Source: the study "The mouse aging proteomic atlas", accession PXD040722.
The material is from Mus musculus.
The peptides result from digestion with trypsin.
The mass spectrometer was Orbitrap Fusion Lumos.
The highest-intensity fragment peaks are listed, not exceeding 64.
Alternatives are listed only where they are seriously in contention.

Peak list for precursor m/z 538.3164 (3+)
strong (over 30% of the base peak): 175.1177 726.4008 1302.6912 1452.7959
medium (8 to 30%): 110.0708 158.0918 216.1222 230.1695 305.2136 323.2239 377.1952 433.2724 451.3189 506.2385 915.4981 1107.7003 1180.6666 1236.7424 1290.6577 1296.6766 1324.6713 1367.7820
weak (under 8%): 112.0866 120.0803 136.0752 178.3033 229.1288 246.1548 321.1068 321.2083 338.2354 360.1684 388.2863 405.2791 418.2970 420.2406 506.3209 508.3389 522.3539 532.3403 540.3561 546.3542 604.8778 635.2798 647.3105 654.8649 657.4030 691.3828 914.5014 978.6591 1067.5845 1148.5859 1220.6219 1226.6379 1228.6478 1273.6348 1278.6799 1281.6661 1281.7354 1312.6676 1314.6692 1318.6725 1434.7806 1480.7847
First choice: [TMTpro]-QLK[TMTpro]EEMAR (99%)
Calculated mass: 1611.9264 Da
Matched intensity: 30%
Precursor neutral mass: 1611.927 Da
Residues whose order the peaks leave open: none
Fragment matches: 175.12: y1; 246.15: y2; 377.20: y3; 506.24: y4; 635.28: y5; 1067.58: y6; 1180.67: y7; 433.27: b1; 546.35: b2; 978.66: b3; 1107.70: b4; 1236.74: b5; 1367.78: b6; 158.09: y1-17; 229.13: y2-17; 360.17: y3-17; 405.28: a1; 112.09: imm R-17; 305.21: tag ion